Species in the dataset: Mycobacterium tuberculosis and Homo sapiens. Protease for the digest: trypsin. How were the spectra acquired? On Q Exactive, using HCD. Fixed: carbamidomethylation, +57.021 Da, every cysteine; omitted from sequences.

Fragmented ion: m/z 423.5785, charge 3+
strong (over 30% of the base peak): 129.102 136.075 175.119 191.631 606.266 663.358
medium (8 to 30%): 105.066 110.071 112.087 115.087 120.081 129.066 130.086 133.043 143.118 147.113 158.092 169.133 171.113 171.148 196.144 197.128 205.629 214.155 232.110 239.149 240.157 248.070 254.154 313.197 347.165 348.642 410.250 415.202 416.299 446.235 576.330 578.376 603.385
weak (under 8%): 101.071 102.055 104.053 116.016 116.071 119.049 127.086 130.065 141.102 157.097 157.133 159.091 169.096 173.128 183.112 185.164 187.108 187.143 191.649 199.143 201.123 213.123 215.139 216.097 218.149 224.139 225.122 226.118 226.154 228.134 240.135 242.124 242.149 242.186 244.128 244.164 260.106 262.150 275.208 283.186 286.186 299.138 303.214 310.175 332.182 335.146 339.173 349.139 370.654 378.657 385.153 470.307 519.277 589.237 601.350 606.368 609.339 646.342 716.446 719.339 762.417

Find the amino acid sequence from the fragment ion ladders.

In neutral form, the 3+ precursor at m/z 423.5785 has a mass of 1267.714 Da.

From the C-terminus, the y series, with water plus one proton (19.018) as its origin:
y1 175.119: +156.101 = R
y2 303.214: +128.095 = K
y3 416.299: +113.085 = L/I
y4 576.330: +160.031 = C(+57.02)
y5 663.358: +87.028 = S
y6 762.417: +99.059 = V
MH+ - last y ion: 506.30 = residues not identified by this step

Take a proton (1.007) as the start and read the b series from the N-terminus:
b 313.197: +312.190 = possibly R + R
b 410.250: +97.053 = P
b 606.368: +196.118 = maybe P + V; order not shown

Joining the ladders at b 410.250 and y 762.417: 97.06 = P

Together the steps give [gap 312.190]PPVSCLKR, with each open stretch written as its mass. L = Leu or Ile.

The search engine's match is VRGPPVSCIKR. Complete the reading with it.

312.190 = VRG (calculated 312.191)
The peptide's calculated mass is 1267.718 Da.

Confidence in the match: high, 99%
Assigned peaks:
imm(R-NH3)	112.087
b2-NH3(2+)	120.081
imm(C(cam))	133.043
y1-NH3	158.092
y1	175.119
b4(2+)	205.629
b2-NH3	239.149
b5(2+)	254.154
y2-NH3	286.186
y2	303.214
b3	313.197
y5(2+)	332.182
b4	410.250
y3	416.299
y4	576.330
a6	578.376
b6	606.368
y5	663.358
y6	762.417